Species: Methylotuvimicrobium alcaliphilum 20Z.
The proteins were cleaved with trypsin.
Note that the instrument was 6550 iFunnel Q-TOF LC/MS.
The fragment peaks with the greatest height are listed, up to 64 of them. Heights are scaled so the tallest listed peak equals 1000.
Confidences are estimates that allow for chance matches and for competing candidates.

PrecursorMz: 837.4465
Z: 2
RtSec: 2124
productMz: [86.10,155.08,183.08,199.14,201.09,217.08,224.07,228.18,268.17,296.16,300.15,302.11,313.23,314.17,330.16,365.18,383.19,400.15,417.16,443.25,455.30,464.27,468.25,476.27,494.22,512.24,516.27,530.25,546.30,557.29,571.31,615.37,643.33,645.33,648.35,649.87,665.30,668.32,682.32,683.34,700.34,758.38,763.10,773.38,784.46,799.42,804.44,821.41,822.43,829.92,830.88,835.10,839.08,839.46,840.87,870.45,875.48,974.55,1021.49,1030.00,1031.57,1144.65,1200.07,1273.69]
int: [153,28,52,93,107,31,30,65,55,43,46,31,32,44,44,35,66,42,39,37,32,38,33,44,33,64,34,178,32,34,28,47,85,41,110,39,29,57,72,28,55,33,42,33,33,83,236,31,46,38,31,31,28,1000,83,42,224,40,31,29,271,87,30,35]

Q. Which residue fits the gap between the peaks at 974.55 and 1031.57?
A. That is a gap of 57.02, so it matches glycine (G) (residue mass 57.02).

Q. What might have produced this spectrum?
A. EALSEIGVAGVTATEVK [high]

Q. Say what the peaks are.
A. 476.27 y4 | 648.35 y6 | 804.44 y8 | 875.48 y9 | 974.55 y10 | 1031.57 y11 | 1144.65 y12 | 1273.69 y13 | 201.09 b2 | 314.17 b3 | 530.25 b5 | 643.33 b6 | 700.34 b7 | 799.42 b8 | 870.45 b9 | 183.08 b2-18 | 296.16 b3-18 | 383.19 b4-18 | 512.24 b5-18 | 217.08 int. SE | 300.15 int. EIG | 330.16 int. LSE | 443.25 int. LSEI | 86.10 immonium L/I